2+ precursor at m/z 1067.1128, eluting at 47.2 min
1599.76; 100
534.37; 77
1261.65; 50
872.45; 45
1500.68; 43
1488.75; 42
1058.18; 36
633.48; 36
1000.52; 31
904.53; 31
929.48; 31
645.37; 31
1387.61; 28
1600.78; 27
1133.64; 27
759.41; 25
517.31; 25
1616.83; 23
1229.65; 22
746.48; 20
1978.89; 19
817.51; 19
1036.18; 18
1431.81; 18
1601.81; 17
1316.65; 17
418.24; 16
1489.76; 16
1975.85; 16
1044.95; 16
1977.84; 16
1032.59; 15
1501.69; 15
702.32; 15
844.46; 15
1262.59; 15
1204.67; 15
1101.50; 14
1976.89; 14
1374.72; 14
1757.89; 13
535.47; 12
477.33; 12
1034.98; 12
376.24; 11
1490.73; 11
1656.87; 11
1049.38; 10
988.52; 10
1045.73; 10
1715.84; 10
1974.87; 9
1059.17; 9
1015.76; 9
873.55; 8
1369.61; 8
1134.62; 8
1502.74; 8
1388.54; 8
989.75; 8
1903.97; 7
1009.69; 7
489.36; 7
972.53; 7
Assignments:
m/z 376.24: y(1)
m/z 477.33: y(2)
m/z 534.37: y(3)
m/z 633.48: y(4)
m/z 746.48: y(5)
m/z 817.51: y(6)
m/z 904.53: y(7)
m/z 1032.59: y(8)
m/z 1133.64: y(9)
m/z 1204.67: y(10)
m/z 1261.65: y(11)
m/z 1374.72: y(12)
m/z 1431.81: y(13)
m/z 1488.75: y(14)
m/z 1616.83: y(15)
m/z 1715.84: y(16)
m/z 418.24: b(2)
m/z 517.31: b(3)
m/z 645.37: b(4)
m/z 702.32: b(5)
m/z 759.41: b(6)
m/z 872.45: b(7)
m/z 929.48: b(8)
m/z 1000.52: b(9)
m/z 1101.50: b(10)
m/z 1229.65: b(11)
m/z 1316.65: b(12)
m/z 1387.61: b(13)
m/z 1500.68: b(14)
m/z 1599.76: b(15)
m/z 1656.87: b(16)
m/z 1757.89: b(17)
m/z 1369.61: b(13)-H2O
m/z 489.36: a(3)
m/z 844.46: a(7)
m/z 972.53: a(9)
m/z 1058.18: precursor-H2O^2
m/z 535.47: y(3) isotope
m/z 873.55: b(7) isotope
m/z 1134.62: y(9) isotope
m/z 1262.59: y(11) isotope
m/z 1388.54: b(13) isotope
m/z 1489.76: y(14) isotope
m/z 1501.69: b(14) isotope
m/z 1600.78: b(15) isotope
Peptide matches: {"[TMT6plex]-GMVQGGLGATQSALVGTK[TMT6plex]": "99%"}
PTMs: a TMT 6/10/11-plex tag on the N-terminus and a TMT 6/10/11-plex tag on K18
Formula: C86[13C]8H163N23[15N]2O28S
Error: +3.8 ppm
Intensity explained: 83%
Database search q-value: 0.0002
Organism: Mus musculus
Precursor neutral mass: 2132.211 Da
Order not fixed by the main ion series: G1-M2

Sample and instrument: Species: Mus musculus. Digested with trypsin. Mass spectrometer: LTQ Orbitrap Velos. Fragmentation method: CID. The fragment scans are low resolution (about ±0.5 m/z).